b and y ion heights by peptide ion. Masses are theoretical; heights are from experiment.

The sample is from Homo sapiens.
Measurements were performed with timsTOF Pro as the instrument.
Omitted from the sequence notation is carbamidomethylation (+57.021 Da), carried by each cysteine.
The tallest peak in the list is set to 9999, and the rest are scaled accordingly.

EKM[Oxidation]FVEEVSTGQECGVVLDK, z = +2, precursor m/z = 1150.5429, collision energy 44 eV
552.249/9999 [b4]
651.317/4834 [b5]
780.360/1666 [b6]
790.413/8334 [y7]
909.402/5000 [b7]
1008.471/7001 [b8]
1047.514/6166 [y9]
1104.535/3833 [y10]
1292.615/8998 [y12]
1520.726/5000 [y14]

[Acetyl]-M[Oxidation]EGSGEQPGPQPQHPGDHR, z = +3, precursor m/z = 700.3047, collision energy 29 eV
312.178/6298 [y2]
319.096/3899 [b2]
359.673/2350 [y6^2+]
376.117/4150 [b3]
463.149/3701 [b4]
472.228/6298 [y8^2+]
484.226/3999 [y4]
520.171/2199 [b5]
581.279/5952 [y5]
584.784/5600 [y10^2+]
613.295/3249 [y11^2+]
649.213/3899 [b6]
661.821/9999 [y12^2+]
718.338/2099 [y6]
725.850/3000 [y13^2+]
777.272/1200 [b7]
790.372/4150 [y14^2+]
818.882/2549 [y15^2+]
862.398/2800 [y16^2+]
874.325/1100 [b8]
890.909/5497 [y17^2+]
943.449/2099 [y8]
955.430/5297 [y18^2+]
1322.635/1200 [y12]

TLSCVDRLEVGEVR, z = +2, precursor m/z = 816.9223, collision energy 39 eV
274.187/8476 [y2]
460.251/4746 [y4]
462.202/9999 [b4]
559.320/7797 [y5]
688.362/8305 [y6]
801.446/2373 [y7]
832.398/9491 [b7]
957.548/7797 [y8]
1173.593/4575 [b10]
1359.657/7118 [b12]

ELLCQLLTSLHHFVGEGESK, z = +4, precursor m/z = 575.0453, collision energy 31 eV
234.145/4758 [y2]
243.134/9999 [b2]
275.129/4174 [y5^2+]
356.218/6991 [b3]
363.187/5825 [y3]
420.209/4272 [y4]
495.238/5727 [y9^2+]
516.249/5048 [b4]
549.251/7572 [y5]
606.273/5244 [y6]
620.309/2038 [y11^2+]
644.307/4174 [b5]
663.826/5825 [y12^2+]
705.341/6215 [y7]
714.349/6991 [y13^2+]
757.391/6118 [b6]
770.891/4951 [y14^2+]
827.433/9999 [y15^2+]
852.410/4077 [y8]
891.463/6894 [y16^2+]
971.478/7084 [y17^2+]
989.469/1165 [y9]
1126.528/7182 [y10]
1326.644/6118 [y12]

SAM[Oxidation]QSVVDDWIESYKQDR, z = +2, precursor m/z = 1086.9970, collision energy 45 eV
290.146/5522 [y2]
434.170/5971 [b4]
521.202/5522 [b5]
546.299/3432 [y4]
620.271/9999 [b6]
709.363/7909 [y5]
719.339/1642 [b7]
796.395/4924 [y6]
834.366/1642 [b8]
925.437/8505 [y7]
1038.521/7460 [y8]
1248.557/5073 [b11]
1454.655/5073 [y11]

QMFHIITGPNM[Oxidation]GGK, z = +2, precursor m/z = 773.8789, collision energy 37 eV
261.156/6533 [y3]
619.287/9999 [y6]
676.308/2016 [y7]
777.356/6210 [y8]
890.440/5082 [y9]
1003.524/4355 [y10]

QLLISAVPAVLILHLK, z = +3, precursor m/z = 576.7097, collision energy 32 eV
260.197/7436 [y2]
355.234/9999 [b3]
397.256/5385 [y3]
468.318/1025 [b4]
502.337/3418 [y9^2+]
510.340/5810 [y4]
555.350/4699 [b5]
623.424/2820 [y5]
626.387/2051 [b6]
736.508/4699 [y6]
835.576/6410 [y7]
1003.666/3589 [y9]

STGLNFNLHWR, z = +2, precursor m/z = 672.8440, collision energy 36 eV
246.108/3257 [b3]
359.193/2949 [b4]
361.198/3525 [y2]
473.235/2069 [b5]
498.257/9999 [y3]
611.341/3410 [y4]
620.304/2683 [b6]
725.384/8158 [y5]
734.347/1992 [b7]
847.431/2873 [b8]
872.453/3601 [y6]
984.490/2146 [b9]
986.495/6284 [y7]
1099.580/1763 [y8]
1156.601/2413 [y9]
1170.569/996 [b10]

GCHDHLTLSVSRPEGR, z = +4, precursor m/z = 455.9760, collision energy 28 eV
232.140/3188 [y2]
304.106/3332 [b5^2+]
355.118/2849 [b3]
360.648/2416 [b6^2+]
400.722/5122 [y7^2+]
411.172/1401 [b7^2+]
444.238/9999 [y8^2+]
458.236/7968 [y4]
470.145/6957 [b4]
500.780/8407 [y9^2+]
551.304/9276 [y10^2+]
604.280/966 [b11^2+]
607.204/4348 [b5]
607.846/2705 [y11^2+]
676.376/7441 [y12^2+]
701.369/531 [y6]
720.288/1208 [b6]
733.889/2319 [y13^2+]
800.437/1691 [y7]
821.336/3188 [b7]
887.469/2995 [y8]
934.420/1111 [b8]
1000.553/2029 [y9]

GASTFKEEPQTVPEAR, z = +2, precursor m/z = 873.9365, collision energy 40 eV
464.214/4455 [b5]
472.251/7426 [y4]
672.367/6635 [y6]
721.352/5742 [b7]
850.394/9999 [b8]
897.479/5146 [y8]
1026.521/5444 [y9]
1155.564/2376 [y10]

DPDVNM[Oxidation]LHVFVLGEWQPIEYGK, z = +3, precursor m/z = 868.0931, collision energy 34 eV
328.114/691 [b3]
367.198/3835 [y3]
427.182/5092 [b4]
469.705/8803 [b8^2+]
496.240/5156 [y4]
510.761/6288 [y8^2+]
519.240/6161 [b9^2+]
541.225/3144 [b5]
592.774/4780 [b10^2+]
609.324/2514 [y5]
642.308/5283 [b11^2+]
660.335/4150 [y11^2+]
688.261/1257 [b6]
698.850/4025 [b12^2+]
706.377/9999 [y6]
709.869/5532 [y12^2+]
727.361/5283 [b13^2+]
783.404/4150 [y13^2+]
791.882/1698 [b14^2+]
801.345/4716 [b7]
834.436/5346 [y7]
884.922/3835 [b15^2+]
938.404/1824 [b8]
948.951/4087 [b16^2+]
997.477/2452 [b17^2+]
1020.515/3020 [y8]
1054.020/3208 [b18^2+]
1088.548/4213 [y18^2+]
1118.541/2705 [b19^2+]
1138.083/4025 [y19^2+]
1149.557/2264 [y9]
1184.541/3899 [b10]
1195.596/5283 [y20^2+]
1200.073/755 [b20^2+]
1206.579/3523 [y10]
1283.609/2705 [b11]
1319.663/2893 [y11]
1396.693/2264 [b12]
1565.800/1321 [y13]

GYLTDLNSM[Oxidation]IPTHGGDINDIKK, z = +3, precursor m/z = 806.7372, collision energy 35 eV
334.176/3762 [b3]
388.292/4157 [y3]
435.224/3069 [b4]
548.791/6928 [y10^2+]
550.251/6928 [b5]
617.362/5546 [y5]
647.841/8417 [y12^2+]
663.335/2278 [b6]
777.378/4355 [b7]
821.417/4851 [y15^2+]
845.473/990 [y7]
878.438/3762 [y16^2+]
934.980/8119 [y17^2+]
959.516/3464 [y9]
992.494/7031 [y18^2+]
1011.445/4355 [b9]
1043.018/9999 [y19^2+]
1096.575/5644 [y10]
1099.560/6235 [y20^2+]
1136.549/5742 [b21^2+]